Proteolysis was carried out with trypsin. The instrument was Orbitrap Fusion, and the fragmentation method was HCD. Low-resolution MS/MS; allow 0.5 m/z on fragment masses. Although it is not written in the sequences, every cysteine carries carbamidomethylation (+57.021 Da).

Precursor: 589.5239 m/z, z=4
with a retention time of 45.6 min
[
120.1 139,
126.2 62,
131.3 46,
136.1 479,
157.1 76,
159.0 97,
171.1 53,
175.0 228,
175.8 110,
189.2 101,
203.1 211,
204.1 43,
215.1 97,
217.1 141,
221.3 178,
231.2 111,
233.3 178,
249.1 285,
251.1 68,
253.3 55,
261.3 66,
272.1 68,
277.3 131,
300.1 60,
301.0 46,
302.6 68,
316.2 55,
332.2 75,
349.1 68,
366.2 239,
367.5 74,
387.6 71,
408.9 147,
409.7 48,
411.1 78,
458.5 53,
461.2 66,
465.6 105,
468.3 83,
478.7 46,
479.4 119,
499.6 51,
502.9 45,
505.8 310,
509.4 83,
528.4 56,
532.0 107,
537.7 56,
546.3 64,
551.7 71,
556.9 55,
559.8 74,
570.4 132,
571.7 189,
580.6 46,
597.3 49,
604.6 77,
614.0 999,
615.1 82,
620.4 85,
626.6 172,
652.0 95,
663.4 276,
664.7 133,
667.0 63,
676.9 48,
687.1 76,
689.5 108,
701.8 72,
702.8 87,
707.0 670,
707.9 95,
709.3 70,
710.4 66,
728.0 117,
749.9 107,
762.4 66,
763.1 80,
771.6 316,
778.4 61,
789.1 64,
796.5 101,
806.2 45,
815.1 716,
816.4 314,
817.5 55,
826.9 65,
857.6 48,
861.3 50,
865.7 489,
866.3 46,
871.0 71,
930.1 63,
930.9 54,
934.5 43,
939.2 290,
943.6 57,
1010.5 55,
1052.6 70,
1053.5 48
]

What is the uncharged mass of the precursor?
Evaluating 4 × (m/z − 1.00728) gives 2354.066 Da.

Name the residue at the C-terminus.
The residue is arginine (R).

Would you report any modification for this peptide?
No, there is none to report.

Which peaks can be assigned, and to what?
189.2 (y3(2+) +SDR), 816.4 (y7), 408.9 (y7(2+)), 1010.5 (y9 +GH), 505.8 (y9(2+)), 570.4 (y10(2+) +E), 614.0 (y11(2+) +S), 663.4 (y12(2+) +V), 707.0 (y13(2+) +S), 771.6 (y14(2+) +E), 815.1 (y15(2+) +S), 865.7 (y16(2+) +T), 939.2 (y17(2+) +F), 203.1 (b2 +SD), 366.2 (b3 +Y), 479.4 (b4 +L), 943.6 (b8), 728.0 (b20(3+)), 709.3 (b6-H2O), 796.5 (b7-H2O), 175.0 (y1 or a2), 626.6 (y17(3+) or b5), 120.1 (F immonium), 136.1 (Y immonium), 817.5 (y7+i)

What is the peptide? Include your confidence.
SDYLFTSESVSEGHPDKVSDR
Posterior probability: 99%
Other contenders: -

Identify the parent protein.
S-adenosylmethionine synthase (metK, A9W731), residues 4 to 24.

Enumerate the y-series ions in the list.
y3, y7, y9, y10, y11, y12, y13, y14, y15, y16 and y17.